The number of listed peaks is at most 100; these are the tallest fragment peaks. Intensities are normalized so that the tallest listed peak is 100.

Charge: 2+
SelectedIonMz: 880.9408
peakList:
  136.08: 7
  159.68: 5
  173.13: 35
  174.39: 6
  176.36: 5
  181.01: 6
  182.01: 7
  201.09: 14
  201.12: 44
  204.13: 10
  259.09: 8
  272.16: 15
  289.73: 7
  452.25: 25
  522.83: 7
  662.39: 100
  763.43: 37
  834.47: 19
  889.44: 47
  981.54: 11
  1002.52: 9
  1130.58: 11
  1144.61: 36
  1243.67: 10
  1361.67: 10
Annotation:
| m/z | ion |
|---|---|
| 204.13 | y2 +GK |
| 452.25 | y4 +TF |
| 662.39 | y6 +PI |
| 763.43 | y7 +T |
| 834.47 | y8 +A |
| 981.54 | y9 +F |
| 1144.61 | y10 +Y |
| 201.12 | b2 +SL |
| 272.16 | b3 +A |
| 173.13 | a2 |
| 201.09 | internal AE |
| 136.08 | Y immonium |
Peptide call: SLAESEYFATPITFGK
Reliability: 99%
Runners-up: none found
Mods: none | Elemental formula: C82H121N17O26 | Precursor mass error: +0.1 ppm | Intensity explained: 72% | Cleavages seen: 9 of 15 | Protein: Malate dehydrogenase (LOC113495992, A0A7E5VRR1) | Location: 287-302 | Observed mass: 1759.867 Da

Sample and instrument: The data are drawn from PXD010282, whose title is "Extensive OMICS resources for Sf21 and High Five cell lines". The study's record names Spodoptera frugiperda and Trichoplusia ni. Protease: trypsin. Fragment m/z values are singly charged equivalents where a charge could be assigned, and as recorded otherwise.